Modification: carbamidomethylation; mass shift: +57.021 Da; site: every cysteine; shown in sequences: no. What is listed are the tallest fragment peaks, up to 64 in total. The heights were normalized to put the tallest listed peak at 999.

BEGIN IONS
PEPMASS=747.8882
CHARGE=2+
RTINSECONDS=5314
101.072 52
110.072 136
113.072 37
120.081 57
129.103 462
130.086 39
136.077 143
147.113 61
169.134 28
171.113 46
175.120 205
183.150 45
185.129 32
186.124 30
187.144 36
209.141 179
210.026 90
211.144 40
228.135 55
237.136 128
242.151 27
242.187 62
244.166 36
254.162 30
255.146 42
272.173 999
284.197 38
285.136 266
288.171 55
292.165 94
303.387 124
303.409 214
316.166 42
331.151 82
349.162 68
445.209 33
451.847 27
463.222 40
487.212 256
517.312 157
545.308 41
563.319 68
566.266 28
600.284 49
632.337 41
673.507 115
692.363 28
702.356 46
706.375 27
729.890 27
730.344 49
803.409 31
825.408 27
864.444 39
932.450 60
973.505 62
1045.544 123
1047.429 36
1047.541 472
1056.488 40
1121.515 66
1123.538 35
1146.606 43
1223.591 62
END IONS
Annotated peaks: 272.17 = y2 | 175.12 = y1 | 136.08 = Imm-Y | 1045.54 = y9 | 563.32 = b5 | 1223.59 = b11 | 932.45 = y8 | 120.08 = Imm-F | 702.36 = y6 | 255.15 = y2-NH3 | 316.17 = APF internal | 545.31 = b5-H2O | 864.44 = b8 | 803.41 = y7 | 254.16 = y2-H2O | 692.36 = b6
Proposed sequence: SAYKLETAPFDPR
ID confidence: 99%
Modifications: none; Cleavage: one end was not made by the enzyme; Residues whose order the peaks leave open: S1-K4, P9-D11

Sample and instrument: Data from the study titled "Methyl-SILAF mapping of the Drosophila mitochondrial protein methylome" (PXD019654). Species: Drosophila melanogaster. Digestion enzyme: trypsin. Peptide fragmentation: HCD.